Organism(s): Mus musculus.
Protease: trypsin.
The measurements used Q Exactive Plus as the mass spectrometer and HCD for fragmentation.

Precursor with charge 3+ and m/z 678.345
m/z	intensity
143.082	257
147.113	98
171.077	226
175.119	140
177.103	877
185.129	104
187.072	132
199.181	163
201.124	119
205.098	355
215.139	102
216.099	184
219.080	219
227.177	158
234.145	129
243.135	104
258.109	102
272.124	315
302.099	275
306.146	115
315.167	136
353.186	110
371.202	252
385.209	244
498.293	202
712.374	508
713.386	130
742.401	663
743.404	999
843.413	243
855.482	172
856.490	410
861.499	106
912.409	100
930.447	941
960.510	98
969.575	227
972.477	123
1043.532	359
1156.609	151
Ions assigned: 147.113 (y1), 177.103 (a2), 199.181 (int(LI-CO)), 201.124 (int(IS)), 205.098 (b2), 216.099 (int(SQ)), 219.080 (int(SM)), 227.177 (int(LI)), 234.145 (y2), 258.109 (int(EQ)), 306.146 (b3), 315.167 (int(SQV)), 371.202 (y3), 712.374 (y7), 843.413 (y8), 930.447 (y9), 972.477 (b9-H2O), 1043.532 (y10), 1156.609 (y11)
Likeliest peptide: GFTSQVEQLISMGANVHSK
Probability: 99%
Modified residues: none; Calculated mass: 2032.0048 Da; Matched intensity: 51%; Cleavages seen: 10 of 18; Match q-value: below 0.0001; Source protein: 3'-5' RNA helicase YTHDC2 (Ythdc2, B2RR83); Location: 533-551; Taxon: Mus musculus
Probably mixed in: AAELLLPAAAAWR, charge 2, m/z 676.89; its peaks: 143.082 (b2), 175.119 (y1), 272.124 (b3), 385.209 (b4), 498.293 (b5), 742.401 (y7), 855.482 (y8)